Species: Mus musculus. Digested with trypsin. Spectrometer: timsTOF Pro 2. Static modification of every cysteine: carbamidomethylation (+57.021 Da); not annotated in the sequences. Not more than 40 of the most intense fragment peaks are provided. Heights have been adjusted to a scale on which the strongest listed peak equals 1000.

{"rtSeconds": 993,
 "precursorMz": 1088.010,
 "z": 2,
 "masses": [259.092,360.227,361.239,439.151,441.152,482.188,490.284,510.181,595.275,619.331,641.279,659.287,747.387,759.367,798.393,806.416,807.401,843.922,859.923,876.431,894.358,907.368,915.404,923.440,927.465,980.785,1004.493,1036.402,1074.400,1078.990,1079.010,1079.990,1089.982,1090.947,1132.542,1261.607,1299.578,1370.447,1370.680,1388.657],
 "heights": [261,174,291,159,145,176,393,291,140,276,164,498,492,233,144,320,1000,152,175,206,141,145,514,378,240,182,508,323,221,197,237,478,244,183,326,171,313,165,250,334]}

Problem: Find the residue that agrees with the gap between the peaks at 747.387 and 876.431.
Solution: A difference of 129.044 is observed; it matches glutamate (E), residue mass 129.043.

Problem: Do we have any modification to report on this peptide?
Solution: Nope.

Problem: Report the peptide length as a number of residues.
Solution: It contains 18 residues.

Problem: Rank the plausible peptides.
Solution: EAEESLQQQQQEQEETLK, probability 0.99

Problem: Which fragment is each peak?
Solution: 915.404 is b8+ | 1004.493 is y8+ | 659.287 is b6+ | 747.387 is y6+ | 490.284 is y4+ | 923.440 is y15++ | 1388.657 is y11+ | 1132.542 is y9+ | 1299.578 is b11+ | 361.239 is y3+ | 619.331 is y5+ | 259.092 is int(EE) | 1079.010 is precursor-H2O++ | 876.431 is y7+ | 641.279 is b6-H2O+

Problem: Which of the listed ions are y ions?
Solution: y3, y4, y5, y6, y7, y8, y9, y11 and y15.

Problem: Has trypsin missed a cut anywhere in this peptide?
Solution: No missed sites.